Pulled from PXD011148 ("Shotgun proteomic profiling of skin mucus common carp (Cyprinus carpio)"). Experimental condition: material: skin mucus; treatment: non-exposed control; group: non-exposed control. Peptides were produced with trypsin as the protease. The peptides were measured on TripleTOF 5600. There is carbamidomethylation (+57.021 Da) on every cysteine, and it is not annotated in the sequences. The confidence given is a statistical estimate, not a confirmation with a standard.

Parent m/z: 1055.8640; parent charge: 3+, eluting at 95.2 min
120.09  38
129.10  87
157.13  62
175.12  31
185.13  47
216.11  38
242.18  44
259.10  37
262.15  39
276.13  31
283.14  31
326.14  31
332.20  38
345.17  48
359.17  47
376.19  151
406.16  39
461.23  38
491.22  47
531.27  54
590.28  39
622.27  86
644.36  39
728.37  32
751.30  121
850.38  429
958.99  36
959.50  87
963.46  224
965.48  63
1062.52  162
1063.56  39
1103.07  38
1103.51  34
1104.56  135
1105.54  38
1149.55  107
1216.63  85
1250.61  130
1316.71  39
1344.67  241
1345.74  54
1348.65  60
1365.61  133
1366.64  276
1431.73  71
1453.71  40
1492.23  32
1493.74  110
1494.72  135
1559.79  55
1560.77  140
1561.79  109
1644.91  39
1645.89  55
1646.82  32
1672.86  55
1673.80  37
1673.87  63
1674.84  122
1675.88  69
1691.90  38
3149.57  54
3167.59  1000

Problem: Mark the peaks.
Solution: 175.12 = y1, 262.15 = y2, 376.19 = y3, 491.22 = y4, 622.27 = y5, 751.30 = y6, 850.38 = y7, 963.46 = y8, 1062.52 = y9, 1149.55 = y10, 1250.61 = y11, 1365.61 = y12, 1493.74 = y13, 185.13 = b2, 332.20 = b3, 590.28 = b5, 1216.63 = b10, 1344.67 = b11, 1431.73 = b12, 1559.79 = b13, 1672.86 = b14, 359.17 = y3-NH3, 157.13 = a2, 259.10 = internal EE, 406.16 = internal FEE, 1673.87 = b14+i

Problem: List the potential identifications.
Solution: AIFEEELRDLQSQIKDTSVIVEMDNSR [very strong, 99%]

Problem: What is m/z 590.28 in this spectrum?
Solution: m/z 590.28: b5, the first 5 residues (AIFEE), charge 1+.

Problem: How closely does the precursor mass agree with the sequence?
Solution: Calculation gives m/z 1055.8626, hence an error of +1.3 ppm.

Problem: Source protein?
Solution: Intermediate filament protein ON3-like isoform X1 (LOC109059290, A0A9Q9XSL8), residues 309 to 335; number of other genes with the same peptide: 9.